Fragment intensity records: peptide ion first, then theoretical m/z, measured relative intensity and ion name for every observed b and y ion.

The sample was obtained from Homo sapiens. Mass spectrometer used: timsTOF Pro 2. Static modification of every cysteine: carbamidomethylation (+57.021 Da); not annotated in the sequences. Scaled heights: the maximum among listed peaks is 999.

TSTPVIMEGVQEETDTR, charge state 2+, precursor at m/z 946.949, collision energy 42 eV
276.167 309 y2
290.135 321 b3
391.194 511 y3
486.256 630 b5
492.241 559 y4
599.340 654 b6
621.284 440 y5
730.380 119 b7
750.326 309 y6
859.423 523 b8
878.385 547 y7
916.444 761 b9
1015.513 285 b10
1034.475 999 y9
1143.571 583 b11
1163.517 297 y10
1294.558 309 y11

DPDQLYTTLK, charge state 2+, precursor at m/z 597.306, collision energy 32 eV
213.087 183 b2
260.197 278 y2
328.114 708 b3
361.245 341 y3
456.173 297 b4
462.292 557 y4
569.257 651 b5
625.356 664 y5
732.320 291 b6
738.440 999 y6
866.498 190 y7
934.415 234 b8
981.525 63 y8

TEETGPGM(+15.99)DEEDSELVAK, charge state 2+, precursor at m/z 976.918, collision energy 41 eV
317.218 919 y3
360.140 539 b3
430.302 220 y4
461.188 999 b4
518.209 220 b5
559.345 979 y5
646.377 220 y6
819.319 220 b8
890.447 959 y8
1019.489 799 y9

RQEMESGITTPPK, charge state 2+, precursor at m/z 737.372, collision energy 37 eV
244.166 392 y2
341.218 999 y3
414.210 123 b3
442.266 141 y4
545.250 147 b4
674.293 147 b5
761.325 257 b6
818.346 411 b7
931.430 61 b8
1133.526 165 b10

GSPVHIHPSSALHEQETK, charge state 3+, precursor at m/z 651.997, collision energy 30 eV
248.160 223 y2
377.203 91 y3
456.738 371 b9 2+
478.241 107 b5
478.246 495 y8 2+
535.773 462 b11 2+
565.278 355 y10 2+
591.325 454 b6
592.315 231 b12 2+
613.804 495 y11 2+
634.304 173 y5
660.844 355 b13 2+
682.334 396 y12 2+
728.384 347 b7
738.876 999 y13 2+
771.363 330 y6
807.405 413 y14 2+
856.939 537 y15 2+
884.447 223 y7
904.440 371 b17 2+

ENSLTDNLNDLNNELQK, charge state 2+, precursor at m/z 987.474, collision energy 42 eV
331.125 786 b3
388.255 360 y3
444.209 999 b4
517.298 475 y4
545.257 901 b5
631.341 704 y5
660.284 753 b6
745.384 720 y6
858.468 180 y7
1087.538 180 y9
1314.665 655 y11
1530.739 180 y13